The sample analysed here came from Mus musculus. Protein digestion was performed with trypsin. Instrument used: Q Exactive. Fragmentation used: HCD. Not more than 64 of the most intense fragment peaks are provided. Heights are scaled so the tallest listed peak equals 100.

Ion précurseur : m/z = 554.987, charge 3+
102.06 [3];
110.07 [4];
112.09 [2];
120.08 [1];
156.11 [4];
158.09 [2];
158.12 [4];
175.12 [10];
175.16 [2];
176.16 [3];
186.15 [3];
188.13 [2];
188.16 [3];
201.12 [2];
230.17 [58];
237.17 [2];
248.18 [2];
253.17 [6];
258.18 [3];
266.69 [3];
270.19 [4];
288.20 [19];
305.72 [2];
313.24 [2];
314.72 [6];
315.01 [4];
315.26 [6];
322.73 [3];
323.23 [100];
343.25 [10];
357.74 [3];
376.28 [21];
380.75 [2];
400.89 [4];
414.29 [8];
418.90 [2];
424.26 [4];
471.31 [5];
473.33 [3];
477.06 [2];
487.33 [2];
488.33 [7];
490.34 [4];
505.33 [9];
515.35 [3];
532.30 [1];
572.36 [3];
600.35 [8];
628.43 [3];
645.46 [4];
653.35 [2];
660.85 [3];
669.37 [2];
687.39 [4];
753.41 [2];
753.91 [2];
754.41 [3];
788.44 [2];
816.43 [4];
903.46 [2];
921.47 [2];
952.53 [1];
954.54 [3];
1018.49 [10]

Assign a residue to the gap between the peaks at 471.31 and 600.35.
Taking the difference yields 129.04, in agreement with glutamate (E), residue mass 129.04.

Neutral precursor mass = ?
1661.939 Da, where the mass equals 3 times (m/z − 1.00728).

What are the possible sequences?
[+229.1629]-LAGESESN[+0.9840]LRK[+229.1629] (confidence 99%)

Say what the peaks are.
376.28: y1, 266.69: y2^2+, 645.46: y3, 323.23: y3^2+, 380.75: y4^2+, 424.26: y5^2+, 532.30: y7^2+, 660.85: y10^2+, 343.25: b1, 414.29: b2, 471.31: b3, 600.35: b4, 687.39: b5, 816.43: b6, 903.46: b7, 1018.49: b8, 515.35: y2-NH3, 258.18: y2-NH3^2+, 628.43: y3-NH3, 314.72: y3-NH3^2+, 669.37: b5-H2O, 315.26: a1, 572.36: a4, 788.44: a6, 270.19: int LR, 102.06: Imm-E, 112.09: Imm-R-NH3, 230.17: whole tag

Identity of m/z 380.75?
You are looking at y4^2+ at m/z 380.75, which corresponds to the last 4 residues (NLRK), charge 2+.